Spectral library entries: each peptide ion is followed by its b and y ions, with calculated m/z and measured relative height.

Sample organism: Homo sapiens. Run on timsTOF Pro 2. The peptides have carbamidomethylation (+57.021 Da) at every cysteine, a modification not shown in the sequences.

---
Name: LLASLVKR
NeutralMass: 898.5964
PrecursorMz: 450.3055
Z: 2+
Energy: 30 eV
m_z: [227.1754, 298.2125, 303.2139, 385.2445, 402.2823, 515.3664, 602.3984, 673.4355, 786.5196]
abundance: [5, 19, 25, 16, 27, 25, 100, 73, 50]
label: ["b2+", "b3+", "y2+", "b4+", "y3+", "y4+", "y5+", "y6+", "y7+"]

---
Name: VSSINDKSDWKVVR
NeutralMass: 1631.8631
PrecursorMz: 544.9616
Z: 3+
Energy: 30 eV
m_z: [274.1874, 344.2187, 373.2558, 501.3507, 509.2956, 566.8091, 616.2937, 623.8306, 680.3726, 687.4301, 723.8886, 729.8830, 767.4046, 802.4570, 831.4207, 889.4890, 946.4476, 1017.5840, 1132.5270, 1246.6538, 1359.6903]
abundance: [78, 38, 100, 44, 32, 44, 36, 51, 54, 13, 53, 29, 50, 58, 83, 71, 13, 13, 28, 38, 46]
label: ["y2+", "y5++", "y3+", "y4+", "y8++", "y9++", "b6+", "y10++", "y11++", "y5+", "y12++", "b13++", "y13++", "y6+", "b8+", "y7+", "b9+", "y8+", "b10+", "y10+", "b12+"]

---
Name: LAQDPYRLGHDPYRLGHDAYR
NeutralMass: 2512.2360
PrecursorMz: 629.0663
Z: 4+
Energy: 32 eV
m_z: [313.1870, 409.2194, 428.2140, 494.2596, 507.7720, 576.3015, 624.3176, 688.3301, 718.3267, 831.4108, 835.4133, 1247.6279]
abundance: [31, 21, 39, 46, 22, 21, 100, 19, 8, 29, 20, 16]
label: ["b3+", "y3+", "b4+", "y8++", "b9++", "b10++", "y10++", "b6+", "y6+", "y7+", "y14++", "y10+"]

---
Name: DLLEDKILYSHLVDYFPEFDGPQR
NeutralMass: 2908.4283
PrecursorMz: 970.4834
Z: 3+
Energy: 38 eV
m_z: [457.2518, 473.2249, 572.2787, 664.3483, 719.3471, 720.8903, 770.4245, 827.9380, 848.3897, 909.4696, 945.4424, 983.0038, 1162.5891, 1370.6012, 1440.7733, 1582.7537]
abundance: [53, 100, 10, 38, 30, 46, 58, 72, 36, 61, 25, 24, 58, 22, 34, 10]
label: ["y4+", "y8++", "y5+", "b11++", "y6+", "b12++", "b13++", "b14++", "y7+", "b15++", "y8+", "b16++", "y19++", "y11+", "b12+", "y13+"]

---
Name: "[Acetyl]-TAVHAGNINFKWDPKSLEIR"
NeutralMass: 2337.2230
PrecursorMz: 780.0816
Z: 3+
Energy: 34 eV
m_z: [288.2030, 309.1845, 314.1711, 417.2456, 421.7584, 451.2299, 460.7329, 522.2671, 530.3297, 572.3115, 617.3617, 691.3542, 693.3315, 745.4567, 748.8677, 806.4155, 842.5094, 880.4781, 908.9888, 920.4584, 944.5074, 957.5364, 1013.0369, 1026.0209, 1067.5269, 1082.5629, 1143.6157, 1195.6218, 1532.8220]
abundance: [55, 13, 58, 31, 49, 54, 46, 64, 31, 81, 30, 55, 67, 58, 45, 53, 69, 51, 49, 16, 53, 48, 82, 100, 47, 81, 52, 53, 13]
label: ["y2+", "y5++", "b3+", "y3+", "y7++", "b4+", "b9++", "b5+", "y4+", "y9++", "y5+", "b12++", "b7+", "y6+", "b13++", "b8+", "y7+", "y14++", "y15++", "b9+", "y16++", "y8+", "y17++", "b18++", "b10+", "b19++", "y9+", "b11+", "y12+"]

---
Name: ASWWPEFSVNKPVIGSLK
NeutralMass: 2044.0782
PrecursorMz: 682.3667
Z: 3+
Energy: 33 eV
m_z: [345.1557, 357.2314, 404.2504, 517.3344, 531.2350, 644.8848, 709.4061, 713.4556, 715.3486, 757.9325, 850.9722, 955.5935, 1054.6619, 1141.6940, 1288.7623, 1417.8049]
abundance: [34, 80, 65, 86, 38, 100, 34, 32, 32, 77, 66, 37, 91, 17, 17, 15]
label: ["b3+", "y7++", "y4+", "y5+", "b4+", "y12++", "y13++", "y7+", "b12++", "y14++", "y15++", "y9+", "y10+", "y11+", "y12+", "y13+"]

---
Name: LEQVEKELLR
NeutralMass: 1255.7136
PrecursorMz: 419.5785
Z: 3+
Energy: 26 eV
m_z: [329.7159, 401.2871, 443.7715, 507.8008, 530.3297, 572.3220, 599.3035, 658.4246, 787.4672, 886.5356]
abundance: [21, 32, 10, 33, 100, 20, 45, 45, 43, 11]
label: ["y5++", "y3+", "y7++", "y8++", "y4+", "y9++", "b5+", "y5+", "y6+", "y7+"]

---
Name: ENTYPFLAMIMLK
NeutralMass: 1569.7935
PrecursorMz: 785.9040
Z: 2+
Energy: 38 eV
m_z: [244.0928, 345.1405, 391.2374, 504.3214, 635.3619, 706.3990, 819.4831, 966.5515, 1063.6042, 1226.6676, 1327.7152]
abundance: [18, 29, 8, 16, 9, 37, 15, 20, 100, 16, 11]
label: ["b2+", "b3+", "y3+", "y4+", "y5+", "y6+", "y7+", "y8+", "y9+", "y10+", "y11+"]

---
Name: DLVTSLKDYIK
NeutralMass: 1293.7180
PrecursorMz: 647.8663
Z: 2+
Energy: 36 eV
m_z: [229.1183, 328.1867, 423.2602, 429.2344, 516.2664, 538.2872, 666.3821, 779.4662, 866.4982, 872.4724, 967.5459, 1035.5356, 1066.6143]
abundance: [91, 17, 100, 55, 67, 62, 78, 71, 68, 16, 93, 32, 45]
label: ["b2+", "b3+", "y3+", "b4+", "b5+", "y4+", "y5+", "y6+", "y7+", "b8+", "y8+", "b9+", "y9+"]

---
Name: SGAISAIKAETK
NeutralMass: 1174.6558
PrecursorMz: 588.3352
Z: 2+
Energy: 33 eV
m_z: [448.2402, 487.2511, 600.3351, 689.4192, 760.4564, 847.4883, 928.5098, 960.5724, 1029.5575]
abundance: [56, 100, 51, 91, 18, 45, 67, 55, 24]
label: ["y4+", "b6+", "b7+", "y6+", "y7+", "y8+", "b10+", "y9+", "b11+"]

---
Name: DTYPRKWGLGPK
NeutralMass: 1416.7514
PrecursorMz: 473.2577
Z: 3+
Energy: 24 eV
m_z: [244.1656, 301.1870, 471.2876, 471.2926, 519.8140, 587.8038, 601.3456, 636.3302, 651.8695, 657.3719, 785.4669]
abundance: [39, 49, 9, 56, 100, 21, 74, 7, 17, 15, 7]
label: ["y2+", "y3+", "y8++", "y5+", "y9++", "b10++", "y10++", "b11++", "y11++", "y6+", "y7+"]

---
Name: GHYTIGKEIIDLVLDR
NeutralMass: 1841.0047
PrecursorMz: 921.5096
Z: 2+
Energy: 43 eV
m_z: [195.0876, 358.1510, 403.2299, 459.1987, 502.2984, 572.2827, 615.3824, 629.3042, 730.4094, 757.3992, 843.4935, 886.4418, 956.5775, 999.5258, 1085.6201, 1213.7151, 1227.6368, 1270.7366, 1383.8206, 1484.8683, 1667.9003]
abundance: [88, 17, 31, 100, 67, 55, 88, 35, 67, 83, 15, 14, 50, 78, 15, 15, 17, 47, 15, 65, 60]
label: ["b2+", "b3+", "y3+", "b4+", "y4+", "b5+", "y5+", "b6+", "y6+", "b7+", "y7+", "b8+", "y8+", "b9+", "y9+", "y10+", "b11+", "y11+", "y12+", "y13+", "b15+"]

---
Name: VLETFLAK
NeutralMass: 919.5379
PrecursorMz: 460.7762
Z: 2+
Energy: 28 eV
m_z: [213.1598, 331.2340, 342.2024, 478.3024, 579.3501, 708.3926, 821.4767]
abundance: [45, 32, 100, 14, 48, 52, 51]
label: ["b2+", "y3+", "b3+", "y4+", "y5+", "y6+", "y7+"]